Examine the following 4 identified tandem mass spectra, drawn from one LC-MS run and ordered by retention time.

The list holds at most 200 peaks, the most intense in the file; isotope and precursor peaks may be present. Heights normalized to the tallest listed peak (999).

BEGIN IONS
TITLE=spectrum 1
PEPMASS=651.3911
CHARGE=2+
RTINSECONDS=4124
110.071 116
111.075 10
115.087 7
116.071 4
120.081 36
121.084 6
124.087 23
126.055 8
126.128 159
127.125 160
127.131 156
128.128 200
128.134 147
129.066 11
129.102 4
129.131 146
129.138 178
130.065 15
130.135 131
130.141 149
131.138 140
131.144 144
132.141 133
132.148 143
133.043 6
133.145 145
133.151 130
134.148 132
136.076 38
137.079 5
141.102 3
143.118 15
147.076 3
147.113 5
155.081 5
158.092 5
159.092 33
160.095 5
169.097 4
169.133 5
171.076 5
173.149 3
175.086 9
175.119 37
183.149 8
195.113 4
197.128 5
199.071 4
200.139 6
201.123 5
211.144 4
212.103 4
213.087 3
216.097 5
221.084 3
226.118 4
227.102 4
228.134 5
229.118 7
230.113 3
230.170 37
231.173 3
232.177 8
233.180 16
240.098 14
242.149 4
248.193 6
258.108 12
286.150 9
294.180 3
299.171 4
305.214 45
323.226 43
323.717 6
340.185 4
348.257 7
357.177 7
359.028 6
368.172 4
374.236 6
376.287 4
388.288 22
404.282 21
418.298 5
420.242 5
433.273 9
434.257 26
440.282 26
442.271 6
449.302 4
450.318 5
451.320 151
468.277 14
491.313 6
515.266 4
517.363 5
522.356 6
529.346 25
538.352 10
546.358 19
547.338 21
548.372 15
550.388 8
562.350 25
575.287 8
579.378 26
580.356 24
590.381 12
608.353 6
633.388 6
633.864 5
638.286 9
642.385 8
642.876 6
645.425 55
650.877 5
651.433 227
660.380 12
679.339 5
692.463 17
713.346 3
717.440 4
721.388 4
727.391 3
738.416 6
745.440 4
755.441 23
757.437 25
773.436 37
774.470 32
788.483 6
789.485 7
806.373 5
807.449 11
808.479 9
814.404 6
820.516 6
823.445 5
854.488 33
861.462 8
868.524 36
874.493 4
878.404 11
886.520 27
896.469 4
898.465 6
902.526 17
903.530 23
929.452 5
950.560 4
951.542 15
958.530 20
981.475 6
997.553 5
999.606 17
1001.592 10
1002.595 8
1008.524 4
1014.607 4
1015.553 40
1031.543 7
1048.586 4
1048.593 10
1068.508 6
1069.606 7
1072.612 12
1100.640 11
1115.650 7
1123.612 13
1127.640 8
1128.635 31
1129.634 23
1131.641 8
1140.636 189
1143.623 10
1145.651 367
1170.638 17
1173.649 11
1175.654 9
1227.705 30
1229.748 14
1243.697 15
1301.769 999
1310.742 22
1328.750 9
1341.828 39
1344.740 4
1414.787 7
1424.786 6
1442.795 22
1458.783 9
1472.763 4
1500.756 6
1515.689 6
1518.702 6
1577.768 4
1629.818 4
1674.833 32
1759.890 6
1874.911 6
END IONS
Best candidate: (tmtpro)-ELPELLQR (90%)
Molecular formula: C52[13C]7H101N13[15N]2O17; Calculated monoisotopic mass: 1300.7675 Da; Precursor error: +0.1 ppm; Cleavages seen: 6 of 7; From protein: Programmed cell death 6-interacting protein (Pdcd6ip, Q9QZA2); Location: 444-451; Precursor neutral mass: 1300.768 Da; Residues the ladder does not order: P3-E4
Peak identities: [(175.119, "y1"), (529.346, "y4"), (755.441, "y6"), (868.524, "y7"), (434.257, "b1"), (547.338, "b2"), (773.436, "b4"), (886.520, "b5"), (999.606, "b6"), (158.092, "y1-NH3"), (286.150, "y2-NH3"), (738.416, "y6-NH3"), (745.440, "a4"), (642.385, "p-H2O++"), (642.876, "p-NH3++"), (1301.769, "p"), (305.214, "tag ion"), (126.128, "reporter ion"), (127.125, "reporter ion"), (127.131, "reporter ion"), (128.128, "reporter ion"), (128.134, "reporter ion"), (129.131, "reporter ion"), (129.138, "reporter ion"), (130.135, "reporter ion"), (130.141, "reporter ion"), (131.138, "reporter ion"), (131.144, "reporter ion"), (132.141, "reporter ion"), (132.148, "reporter ion"), (133.145, "reporter ion"), (133.151, "reporter ion"), (134.148, "reporter ion")]

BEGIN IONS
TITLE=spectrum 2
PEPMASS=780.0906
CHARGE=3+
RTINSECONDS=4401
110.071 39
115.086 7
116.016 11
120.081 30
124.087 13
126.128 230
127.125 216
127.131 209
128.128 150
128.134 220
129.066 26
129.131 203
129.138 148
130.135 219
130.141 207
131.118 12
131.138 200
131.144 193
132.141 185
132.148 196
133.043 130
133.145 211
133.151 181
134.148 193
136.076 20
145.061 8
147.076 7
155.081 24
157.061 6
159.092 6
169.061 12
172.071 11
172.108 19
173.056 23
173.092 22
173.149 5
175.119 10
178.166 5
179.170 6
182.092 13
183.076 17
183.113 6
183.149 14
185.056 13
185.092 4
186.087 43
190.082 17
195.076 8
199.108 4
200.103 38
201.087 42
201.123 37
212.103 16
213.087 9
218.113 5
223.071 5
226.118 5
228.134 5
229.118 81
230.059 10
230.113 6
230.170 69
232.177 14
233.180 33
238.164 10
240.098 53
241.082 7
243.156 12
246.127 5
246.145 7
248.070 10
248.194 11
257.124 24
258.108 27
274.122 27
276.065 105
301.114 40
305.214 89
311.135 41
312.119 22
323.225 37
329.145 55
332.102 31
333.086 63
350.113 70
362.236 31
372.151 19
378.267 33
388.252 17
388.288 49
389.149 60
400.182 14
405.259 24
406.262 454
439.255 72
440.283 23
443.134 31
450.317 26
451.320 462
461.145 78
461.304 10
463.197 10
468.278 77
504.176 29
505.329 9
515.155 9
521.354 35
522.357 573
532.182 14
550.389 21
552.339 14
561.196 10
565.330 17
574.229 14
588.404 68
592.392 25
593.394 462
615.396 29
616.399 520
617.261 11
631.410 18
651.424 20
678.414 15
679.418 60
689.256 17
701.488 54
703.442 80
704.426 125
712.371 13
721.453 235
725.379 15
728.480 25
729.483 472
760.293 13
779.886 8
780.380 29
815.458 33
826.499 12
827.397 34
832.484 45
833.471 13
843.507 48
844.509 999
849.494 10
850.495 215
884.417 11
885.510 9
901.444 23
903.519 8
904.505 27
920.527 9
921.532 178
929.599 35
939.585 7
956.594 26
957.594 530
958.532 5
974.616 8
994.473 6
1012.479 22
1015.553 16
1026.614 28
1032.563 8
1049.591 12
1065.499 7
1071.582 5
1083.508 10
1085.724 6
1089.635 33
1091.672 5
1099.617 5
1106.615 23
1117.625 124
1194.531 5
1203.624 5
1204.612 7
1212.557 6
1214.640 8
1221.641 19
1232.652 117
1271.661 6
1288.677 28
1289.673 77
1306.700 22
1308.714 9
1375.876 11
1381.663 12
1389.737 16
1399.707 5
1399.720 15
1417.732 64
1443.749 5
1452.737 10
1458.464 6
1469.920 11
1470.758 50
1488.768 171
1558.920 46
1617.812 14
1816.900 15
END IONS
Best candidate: (tmtpro)-TPLIDLC(cam)DGQAEQAAK(tmtpro) (99%)
Molecular formula: C88[13C]14H170N22[15N]4O33S; Calculated monoisotopic mass: 2337.2495 Da; Precursor error: +0.2 ppm; Cleavages seen: 14 of 15; Precursor neutral mass: 2337.250 Da; Residues the ladder does not order: P2-L3
Peak identities: [(451.320, "y1"), (522.357, "y2"), (593.394, "y3"), (721.453, "y4"), (850.495, "y5"), (921.532, "y6"), (1049.591, "y7"), (1106.615, "y8"), (1221.641, "y9"), (1381.663, "y10"), (406.262, "b1"), (616.399, "b3"), (729.483, "b4"), (844.509, "b5"), (957.594, "b6"), (1117.625, "b7"), (1232.652, "b8"), (1289.673, "b9"), (1417.732, "b10"), (1488.768, "b11"), (1617.812, "b12"), (1816.900, "b14"), (505.329, "y2-NH3"), (703.442, "y4-H2O"), (704.426, "y4-NH3"), (832.484, "y5-H2O"), (833.471, "y5-NH3"), (903.519, "y6-H2O"), (904.505, "y6-NH3"), (1032.563, "y7-NH3"), (1203.624, "y9-H2O"), (1204.612, "y9-NH3"), (826.499, "b5-H2O"), (939.585, "b6-H2O"), (1099.617, "b7-H2O"), (1214.640, "b8-H2O"), (1271.661, "b9-H2O"), (1399.720, "b10-H2O"), (1470.758, "b11-H2O"), (378.267, "a1"), (588.404, "a3"), (701.488, "a4"), (929.599, "a6"), (1089.635, "a7"), (1389.737, "a10"), (145.061, "int. DG-CO"), (172.108, "int. QA-CO"), (173.056, "int. DG"), (173.092, "int. AE-CO"), (183.076, "int. AE-H2O"), (186.087, "int. GQ"), (200.103, "int. QA"), (201.087, "int. AE"), (201.123, "int. ID-CO"), (229.118, "int. ID"), (230.113, "int. EQ-CO"), (240.098, "int. EQ-H2O"), (246.127, "int. LC(cam)-CO"), (248.070, "int. C(cam)D-CO"), (257.124, "int. GQA"), (258.108, "int. EQ"), (274.122, "int. LC(cam)"), (276.065, "int. C(cam)D"), (301.114, "int. DGQ"), (311.135, "int. QAE-H2O"), (329.145, "int. QAE"), (333.086, "int. C(cam)DG"), (372.151, "int. DGQA"), (389.149, "int. DLC(cam)"), (400.182, "int. AEQA"), (439.255, "int. PLID"), (461.145, "int. C(cam)DGQ"), (504.176, "int. DLC(cam)D"), (552.339, "int. PLIDL"), (712.371, "int. PLIDLC(cam)"), (133.043, "immonium C(cam)"), (305.214, "tag ion"), (126.128, "reporter ion"), (127.125, "reporter ion"), (127.131, "reporter ion"), (128.128, "reporter ion"), (128.134, "reporter ion"), (129.131, "reporter ion"), (129.138, "reporter ion"), (130.135, "reporter ion"), (130.141, "reporter ion"), (131.138, "reporter ion"), (131.144, "reporter ion"), (132.141, "reporter ion"), (132.148, "reporter ion"), (133.145, "reporter ion"), (133.151, "reporter ion"), (134.148, "reporter ion")]

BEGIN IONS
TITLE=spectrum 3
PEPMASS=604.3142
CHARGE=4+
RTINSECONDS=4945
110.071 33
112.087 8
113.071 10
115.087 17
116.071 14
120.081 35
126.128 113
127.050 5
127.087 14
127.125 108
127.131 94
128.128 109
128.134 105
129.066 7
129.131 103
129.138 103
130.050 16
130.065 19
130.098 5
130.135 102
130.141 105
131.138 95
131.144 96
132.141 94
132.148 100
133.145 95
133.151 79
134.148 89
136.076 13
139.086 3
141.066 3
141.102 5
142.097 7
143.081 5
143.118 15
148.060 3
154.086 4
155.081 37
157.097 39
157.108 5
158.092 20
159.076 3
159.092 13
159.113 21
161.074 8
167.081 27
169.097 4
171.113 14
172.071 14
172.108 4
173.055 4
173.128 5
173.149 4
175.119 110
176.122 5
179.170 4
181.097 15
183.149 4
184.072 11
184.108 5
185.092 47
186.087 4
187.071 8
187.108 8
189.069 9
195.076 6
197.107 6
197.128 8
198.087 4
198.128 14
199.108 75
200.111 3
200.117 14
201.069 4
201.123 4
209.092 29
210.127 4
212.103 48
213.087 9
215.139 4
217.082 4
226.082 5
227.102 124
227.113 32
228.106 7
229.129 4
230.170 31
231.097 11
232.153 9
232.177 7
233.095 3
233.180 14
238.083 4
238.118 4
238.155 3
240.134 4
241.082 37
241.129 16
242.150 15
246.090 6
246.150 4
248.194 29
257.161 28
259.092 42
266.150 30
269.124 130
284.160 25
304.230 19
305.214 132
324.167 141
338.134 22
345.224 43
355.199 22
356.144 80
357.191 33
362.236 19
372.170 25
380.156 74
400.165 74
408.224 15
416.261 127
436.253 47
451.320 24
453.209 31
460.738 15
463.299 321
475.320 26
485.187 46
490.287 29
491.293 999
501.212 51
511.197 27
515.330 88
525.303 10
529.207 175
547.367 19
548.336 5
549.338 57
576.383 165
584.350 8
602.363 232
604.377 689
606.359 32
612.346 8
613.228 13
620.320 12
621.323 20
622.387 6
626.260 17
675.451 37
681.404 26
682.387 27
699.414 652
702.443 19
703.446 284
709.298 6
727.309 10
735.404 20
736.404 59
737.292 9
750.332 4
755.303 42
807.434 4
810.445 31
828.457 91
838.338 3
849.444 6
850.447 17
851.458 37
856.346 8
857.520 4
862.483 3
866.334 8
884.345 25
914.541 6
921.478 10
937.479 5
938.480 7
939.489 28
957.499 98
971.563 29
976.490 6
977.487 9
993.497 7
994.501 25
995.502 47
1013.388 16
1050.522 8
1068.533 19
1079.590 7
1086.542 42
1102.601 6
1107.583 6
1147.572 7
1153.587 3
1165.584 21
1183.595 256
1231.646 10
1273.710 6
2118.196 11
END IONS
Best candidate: (tmtpro)-WIVPGGGMEPEEEPSVAAVR (99%)
Molecular formula: C101[13C]7H169N25[15N]2O33S; Calculated monoisotopic mass: 2413.2272 Da; Precursor error: +0.2 ppm; Cleavages seen: 16 of 19; From protein: Diphosphoinositol polyphosphate phosphohydrolase 1 (Nudt3, Q566C7); Location: 46-65; Precursor neutral mass: 2413.228 Da; Residues the ladder does not order: I2-V3, P4-G5, A18-V19
Peak identities: [(175.119, "y1"), (345.224, "y3"), (416.261, "y4"), (515.330, "y5"), (602.363, "y6"), (699.414, "y7"), (828.457, "y8"), (957.499, "y9"), (1086.542, "y10"), (1183.595, "y11"), (491.293, "b1"), (703.446, "b3"), (857.520, "b5"), (914.541, "b6"), (971.563, "b7"), (1102.601, "b8"), (1231.646, "b9"), (157.108, "y1-H2O"), (158.092, "y1-NH3"), (257.161, "y2-NH3"), (584.350, "y6-H2O"), (681.404, "y7-H2O"), (682.387, "y7-NH3"), (810.445, "y8-H2O"), (939.489, "y9-H2O"), (1068.533, "y10-H2O"), (1165.584, "y11-H2O"), (463.299, "a1"), (576.383, "a2"), (675.451, "a3"), (115.087, "int. AA-CO"), (127.087, "int. PG-CO"), (143.081, "int. AA"), (143.118, "int. VA-CO"), (155.081, "int. PG"), (157.097, "int. PS-CO"), (159.113, "int. SV-CO"), (161.074, "int. GM-CO"), (167.081, "int. PS-H2O"), (169.097, "int. SV-H2O"), (171.113, "int. VA"), (172.071, "int. GGG"), (185.092, "int. PS"), (187.108, "int. SV"), (189.069, "int. GM"), (197.128, "int. VP"), (199.108, "int. EP-CO"), (209.092, "int. EP-H2O"), (212.103, "int. PGG"), (227.102, "int. EP"), (231.097, "int. EE-CO"), (241.082, "int. EE-H2O"), (242.150, "int. VAA"), (246.090, "int. GGM"), (259.092, "int. EE"), (266.150, "int. PSV-H2O"), (269.124, "int. PGGG"), (284.160, "int. PSV"), (338.134, "int. EPE-H2O"), (355.199, "int. PSVA"), (356.144, "int. EPE"), (400.165, "int. PGGGM"), (485.187, "int. EPEE"), (525.303, "int. PSVAAV"), (529.207, "int. PGGGME"), (112.087, "immonium R-NH3"), (159.092, "immonium W"), (305.214, "tag ion"), (126.128, "reporter ion"), (127.125, "reporter ion"), (127.131, "reporter ion"), (128.128, "reporter ion"), (128.134, "reporter ion"), (129.131, "reporter ion"), (129.138, "reporter ion"), (130.135, "reporter ion"), (130.141, "reporter ion"), (131.138, "reporter ion"), (131.144, "reporter ion"), (132.141, "reporter ion"), (132.148, "reporter ion"), (133.145, "reporter ion"), (133.151, "reporter ion"), (134.148, "reporter ion"), (176.122, "y1 iso1"), (200.111, "int. EP-CO iso1"), (228.106, "int. EP iso1")]

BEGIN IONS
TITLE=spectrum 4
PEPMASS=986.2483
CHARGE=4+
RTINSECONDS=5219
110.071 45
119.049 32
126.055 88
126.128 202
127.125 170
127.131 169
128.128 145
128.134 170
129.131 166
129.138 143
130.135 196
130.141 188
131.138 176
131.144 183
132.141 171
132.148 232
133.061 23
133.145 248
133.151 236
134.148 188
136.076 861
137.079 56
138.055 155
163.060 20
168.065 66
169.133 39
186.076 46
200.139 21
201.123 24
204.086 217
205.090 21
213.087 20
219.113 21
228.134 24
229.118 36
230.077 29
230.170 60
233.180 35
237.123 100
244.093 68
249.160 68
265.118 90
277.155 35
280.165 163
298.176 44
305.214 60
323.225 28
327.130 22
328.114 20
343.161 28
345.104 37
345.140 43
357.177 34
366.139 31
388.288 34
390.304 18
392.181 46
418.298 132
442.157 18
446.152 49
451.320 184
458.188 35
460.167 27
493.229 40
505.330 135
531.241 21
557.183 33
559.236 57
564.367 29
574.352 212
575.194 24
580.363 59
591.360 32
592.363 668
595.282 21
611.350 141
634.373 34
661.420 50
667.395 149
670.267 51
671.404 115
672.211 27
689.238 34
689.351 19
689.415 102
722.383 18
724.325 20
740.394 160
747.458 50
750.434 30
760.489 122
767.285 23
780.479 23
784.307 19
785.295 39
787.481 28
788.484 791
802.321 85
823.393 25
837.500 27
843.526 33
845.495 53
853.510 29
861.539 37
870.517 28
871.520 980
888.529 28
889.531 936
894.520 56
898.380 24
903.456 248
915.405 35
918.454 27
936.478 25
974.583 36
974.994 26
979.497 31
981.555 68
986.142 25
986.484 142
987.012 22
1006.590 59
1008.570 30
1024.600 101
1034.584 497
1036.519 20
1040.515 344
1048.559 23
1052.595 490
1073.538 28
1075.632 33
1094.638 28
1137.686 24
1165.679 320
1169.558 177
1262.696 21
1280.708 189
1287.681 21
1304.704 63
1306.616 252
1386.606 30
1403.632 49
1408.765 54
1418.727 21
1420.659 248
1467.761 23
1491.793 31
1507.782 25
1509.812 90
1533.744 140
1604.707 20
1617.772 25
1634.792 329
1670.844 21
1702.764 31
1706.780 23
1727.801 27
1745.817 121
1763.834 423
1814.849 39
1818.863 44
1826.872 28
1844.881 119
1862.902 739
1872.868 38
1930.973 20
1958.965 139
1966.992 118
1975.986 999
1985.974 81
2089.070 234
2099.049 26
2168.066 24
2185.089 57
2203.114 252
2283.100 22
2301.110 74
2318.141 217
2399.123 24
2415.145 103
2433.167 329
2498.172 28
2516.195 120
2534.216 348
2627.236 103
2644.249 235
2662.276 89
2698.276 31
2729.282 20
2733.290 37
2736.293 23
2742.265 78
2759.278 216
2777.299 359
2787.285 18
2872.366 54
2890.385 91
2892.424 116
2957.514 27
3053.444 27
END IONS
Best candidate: (tmtpro)-LSSPVTYIDQTDDNIIVETLNHEHYEC(cam)K(tmtpro) (99%)
Molecular formula: C160[13C]14H271N39[15N]4O58S; Calculated monoisotopic mass: 3940.9650 Da; Precursor error: -0.2 ppm; Cleavages seen: 27 of 27; From protein: Amine oxidase [flavin-containing] A (Maoa, P21396); Location: 240-267; Precursor neutral mass: 3940.964 Da; Residues the ladder does not order: none
Peak identities: [(451.320, "y1"), (611.350, "y2"), (740.394, "y3"), (903.456, "y4"), (1040.515, "y5"), (1169.558, "y6"), (1306.616, "y7"), (1420.659, "y8"), (1533.744, "y9"), (1634.792, "y10"), (1763.834, "y11"), (1862.902, "y12"), (1975.986, "y13"), (2089.070, "y14"), (2203.114, "y15"), (2318.141, "y16"), (2433.167, "y17"), (2534.216, "y18"), (2662.276, "y19"), (2777.299, "y20"), (2890.385, "y21"), (3053.444, "y22"), (418.298, "b1"), (505.330, "b2"), (592.363, "b3"), (689.415, "b4"), (788.484, "b5"), (889.531, "b6"), (1052.595, "b7"), (1165.679, "b8"), (1280.708, "b9"), (1408.765, "b10"), (1509.812, "b11"), (1966.992, "b15"), (722.383, "y3-H2O"), (1403.632, "y8-NH3"), (1617.772, "y10-NH3"), (1745.817, "y11-H2O"), (1844.881, "y12-H2O"), (1958.965, "y13-NH3"), (979.497, "y13-H2O++"), (1036.519, "y14-NH3++"), (2185.089, "y15-H2O"), (2301.110, "y16-NH3"), (2415.145, "y17-H2O"), (2516.195, "y18-H2O"), (2644.249, "y19-H2O"), (2759.278, "y20-H2O"), (2872.366, "y21-H2O"), (574.352, "b3-H2O"), (671.404, "b4-H2O"), (871.520, "b6-H2O"), (1034.584, "b7-H2O"), (1262.696, "b9-H2O"), (1491.793, "b11-H2O"), (390.304, "a1"), (564.367, "a3"), (661.420, "a4"), (760.489, "a5"), (861.539, "a6"), (1024.600, "a7"), (1137.686, "a8"), (200.139, "int. NI-CO"), (201.123, "int. VT"), (228.134, "int. NI"), (229.118, "int. ID"), (230.077, "int. DN"), (237.123, "int. TY-CO"), (244.093, "int. DQ"), (249.160, "int. YI-CO"), (265.118, "int. TY"), (277.155, "int. YI"), (280.165, "int. PVT-H2O"), (298.176, "int. PVT"), (327.130, "int. DQT-H2O"), (343.161, "int. DNI"), (345.104, "int. DDN"), (345.140, "int. DQT"), (357.177, "int. IDQ"), (392.181, "int. YID"), (446.152, "int. TDDN"), (458.188, "int. DDNI"), (460.167, "int. DQTD"), (493.229, "int. TYID"), (689.351, "int. PVTYID"), (110.071, "immonium H"), (136.076, "immonium Y"), (305.214, "tag ion"), (126.128, "reporter ion"), (127.125, "reporter ion"), (127.131, "reporter ion"), (128.128, "reporter ion"), (128.134, "reporter ion"), (129.131, "reporter ion"), (129.138, "reporter ion"), (130.135, "reporter ion"), (130.141, "reporter ion"), (131.138, "reporter ion"), (131.144, "reporter ion"), (132.141, "reporter ion"), (132.148, "reporter ion"), (133.145, "reporter ion"), (133.151, "reporter ion"), (134.148, "reporter ion"), (137.079, "immonium Y iso1")]

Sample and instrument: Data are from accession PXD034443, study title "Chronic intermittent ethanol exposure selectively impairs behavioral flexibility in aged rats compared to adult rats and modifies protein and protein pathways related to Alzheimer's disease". Sampled organism(s): Rattus norvegicus. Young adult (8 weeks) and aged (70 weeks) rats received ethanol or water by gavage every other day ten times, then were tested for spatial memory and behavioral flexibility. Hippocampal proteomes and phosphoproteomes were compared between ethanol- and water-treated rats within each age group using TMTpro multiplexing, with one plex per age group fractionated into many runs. Sample conditions: material: hippocampus; time: young adult (8 weeks old at start); tmt mix: ethanol gavage and water gavage rats; fraction: 24. The proteins had been digested by trypsin. Acquisition was done on Q Exactive HF.